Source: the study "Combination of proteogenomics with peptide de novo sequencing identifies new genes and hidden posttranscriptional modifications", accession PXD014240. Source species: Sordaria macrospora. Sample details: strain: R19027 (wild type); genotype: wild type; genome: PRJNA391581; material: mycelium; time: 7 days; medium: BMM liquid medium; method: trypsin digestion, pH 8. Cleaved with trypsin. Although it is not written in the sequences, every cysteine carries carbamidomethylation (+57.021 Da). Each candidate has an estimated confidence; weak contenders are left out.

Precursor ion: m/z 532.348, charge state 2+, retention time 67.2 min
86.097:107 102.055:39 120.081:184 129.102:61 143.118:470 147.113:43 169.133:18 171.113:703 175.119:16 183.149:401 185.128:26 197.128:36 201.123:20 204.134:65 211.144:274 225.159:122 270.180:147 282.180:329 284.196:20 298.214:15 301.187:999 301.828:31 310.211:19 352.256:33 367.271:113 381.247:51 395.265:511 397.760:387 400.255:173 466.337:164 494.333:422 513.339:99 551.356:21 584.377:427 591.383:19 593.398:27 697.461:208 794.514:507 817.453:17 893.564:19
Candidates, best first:
- GIVPLALVPGK: near certain
Molecular formula: C51H90N12O12; Monoisotopic mass: 1062.6801 Da; Cleavages seen: 9 of 10; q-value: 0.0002; Protein: ATP citrate synthase (acl2, A0A8S8ZNP2); Residues: 466-476; Neutral mass: 1062.681 Da
Labelled peaks:
301.19	y3
171.11	b2
395.27	internal-PLAL
794.51	y8
143.12	a2
584.38	y6
494.33	internal-PLALV
183.15	internal-PL-CO
397.76	y8^2+
282.18	internal-PLA
211.14	internal-PL
697.46	y7
400.26	y4
270.18	b3
86.10	immonium L/I
513.34	y5
204.13	y2
129.10	y1-H2O
381.25	internal-VPLA
147.11	y1
197.13	internal-VP
185.13	internal-LA
551.36	b6
284.20	internal-ALV
310.21	internal-IVP
591.38	internal-PLALVP
169.13	internal-VP-CO
298.21	internal-LAL